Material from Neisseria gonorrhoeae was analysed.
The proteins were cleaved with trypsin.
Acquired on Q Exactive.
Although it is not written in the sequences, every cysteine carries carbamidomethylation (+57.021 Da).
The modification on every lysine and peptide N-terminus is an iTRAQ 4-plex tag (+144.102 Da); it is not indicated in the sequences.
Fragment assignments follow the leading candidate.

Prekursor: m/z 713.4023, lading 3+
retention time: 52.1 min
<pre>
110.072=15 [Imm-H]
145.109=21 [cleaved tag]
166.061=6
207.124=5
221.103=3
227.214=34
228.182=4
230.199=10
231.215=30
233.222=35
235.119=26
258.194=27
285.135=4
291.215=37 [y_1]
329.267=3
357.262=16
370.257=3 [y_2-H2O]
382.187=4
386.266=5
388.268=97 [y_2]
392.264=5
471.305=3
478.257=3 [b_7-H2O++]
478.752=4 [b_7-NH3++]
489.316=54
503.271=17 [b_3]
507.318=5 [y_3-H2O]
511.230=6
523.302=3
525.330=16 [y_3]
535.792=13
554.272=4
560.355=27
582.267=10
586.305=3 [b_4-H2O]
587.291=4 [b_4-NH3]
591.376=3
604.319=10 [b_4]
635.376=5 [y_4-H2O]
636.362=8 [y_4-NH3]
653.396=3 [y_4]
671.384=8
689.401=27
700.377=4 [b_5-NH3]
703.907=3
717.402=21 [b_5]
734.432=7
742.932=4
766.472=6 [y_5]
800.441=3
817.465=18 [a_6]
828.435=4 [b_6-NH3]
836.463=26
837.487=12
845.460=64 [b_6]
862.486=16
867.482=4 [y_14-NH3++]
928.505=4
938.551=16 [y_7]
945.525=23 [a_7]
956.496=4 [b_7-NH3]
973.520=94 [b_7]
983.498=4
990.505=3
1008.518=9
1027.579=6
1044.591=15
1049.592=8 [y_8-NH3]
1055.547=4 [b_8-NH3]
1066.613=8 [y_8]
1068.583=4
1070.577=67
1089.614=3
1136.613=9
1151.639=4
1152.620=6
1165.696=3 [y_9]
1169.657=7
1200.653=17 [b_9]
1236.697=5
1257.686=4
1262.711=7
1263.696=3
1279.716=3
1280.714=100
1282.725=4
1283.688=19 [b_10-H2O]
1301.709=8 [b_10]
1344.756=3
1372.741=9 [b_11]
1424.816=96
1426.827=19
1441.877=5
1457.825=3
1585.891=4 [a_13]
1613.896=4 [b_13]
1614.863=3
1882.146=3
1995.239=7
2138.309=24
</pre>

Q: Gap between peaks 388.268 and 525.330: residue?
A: Taking the difference yields 137.062, in agreement with histidine (H), residue mass 137.059.

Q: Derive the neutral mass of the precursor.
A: Computed: 2137.185 Da. Method: (m/z − 1.00728) × 3.

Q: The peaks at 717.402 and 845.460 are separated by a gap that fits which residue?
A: The separation is 128.058, consistent with glutamine (Q) at residue mass 128.059.

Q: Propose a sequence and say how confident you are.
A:
1. RSDTLQQVQTALQHPK, probability 0.99

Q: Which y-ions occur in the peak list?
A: y1, y2, y3, y4, y5, y7, y8 and y9.

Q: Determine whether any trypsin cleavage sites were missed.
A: The chain stayed uncut after R1, which makes 1.

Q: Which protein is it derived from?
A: Aminopeptidase N (pepN, A0AB74EC98), residues 756 to 771 (other genes whose proteins hold it: 1).